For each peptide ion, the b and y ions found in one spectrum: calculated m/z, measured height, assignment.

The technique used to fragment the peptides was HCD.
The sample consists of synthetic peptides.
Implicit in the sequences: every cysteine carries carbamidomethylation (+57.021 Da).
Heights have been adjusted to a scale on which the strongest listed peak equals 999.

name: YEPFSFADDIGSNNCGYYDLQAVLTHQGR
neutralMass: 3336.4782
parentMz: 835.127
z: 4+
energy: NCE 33
peak_list:
  175.119: 780  # y1
  232.140: 301  # y2
  293.113: 313  # b2
  360.199: 301  # y3
  497.258: 326  # y4
  598.306: 566  # y5
  711.390: 999  # y6
  771.335: 176  # b6
  810.458: 561  # y7
  810.910: 317  # y14++
  881.495: 897  # y8
  890.925: 167  # y15++
  1009.554: 478  # y9
  1076.995: 153  # y19++
  1122.638: 309  # y10
  1237.665: 282  # y11
  1400.728: 293  # y12

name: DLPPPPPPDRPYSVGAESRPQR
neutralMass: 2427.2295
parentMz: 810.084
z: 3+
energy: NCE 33
peak_list:
  175.119: 223  # y1
  229.118: 148  # b2
  322.185: 145  # y5++
  326.171: 131  # b3
  423.224: 52  # b4
  751.895: 180  # y13++
  772.406: 100  # y6
  906.461: 76  # y16++
  926.462: 82  # b9
  954.987: 394  # y17++
  1003.514: 999  # y18++
  1052.040: 995  # y19++
  1100.567: 107  # y20++

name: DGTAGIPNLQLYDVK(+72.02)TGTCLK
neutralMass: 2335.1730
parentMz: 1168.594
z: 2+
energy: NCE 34
peak_list:
  147.113: 162  # y1
  260.197: 125  # y2
  274.103: 195  # b3
  345.140: 71  # b4
  402.162: 999  # b5
  515.246: 227  # b6
  578.297: 184  # y5

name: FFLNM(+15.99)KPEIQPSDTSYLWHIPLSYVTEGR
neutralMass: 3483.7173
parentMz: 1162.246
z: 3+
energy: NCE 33
peak_list:
  175.119: 62  # y1
  232.140: 52  # y2
  295.144: 163  # b2
  408.228: 37  # b3
  462.231: 33  # y4
  462.743: 31  # y8++
  522.271: 46  # b4
  561.299: 30  # y5
  811.394: 41  # y7
  1021.531: 999  # y9
  1134.615: 224  # y10
  1271.674: 202  # y11
  1344.669: 44  # y23++
  1457.754: 126  # y12
  1570.838: 31  # y13

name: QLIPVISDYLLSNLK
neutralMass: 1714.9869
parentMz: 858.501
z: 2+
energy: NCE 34
peak_list:
  147.113: 88  # y1
  242.150: 999  # b2
  260.197: 31  # y2
  355.234: 923  # b3
  374.240: 26  # y3
  452.287: 93  # b4
  461.272: 111  # y4
  574.356: 145  # y5
  681.387: 43  # y12++
  687.440: 65  # y6
  850.503: 96  # y7
  965.530: 68  # y8
  1052.562: 224  # y9
  1165.646: 185  # y10
  1264.715: 46  # y11
  1361.767: 776  # y12

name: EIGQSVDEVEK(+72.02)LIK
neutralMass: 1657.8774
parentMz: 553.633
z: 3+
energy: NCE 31
peak_list:
  147.113: 729  # y1
  187.144: 80  # y3++
  243.134: 999  # b2
  260.197: 141  # y2
  373.281: 108  # y3
  401.258: 53  # y6++
  515.246: 73  # b5
  573.397: 189  # y4
  614.314: 9  # b6
  616.343: 38  # y10++
  702.440: 300  # y5
  765.425: 17  # y13++
  801.508: 186  # y6
  858.384: 11  # b8
  930.551: 91  # y7
  957.452: 20  # b9
  1045.578: 158  # y8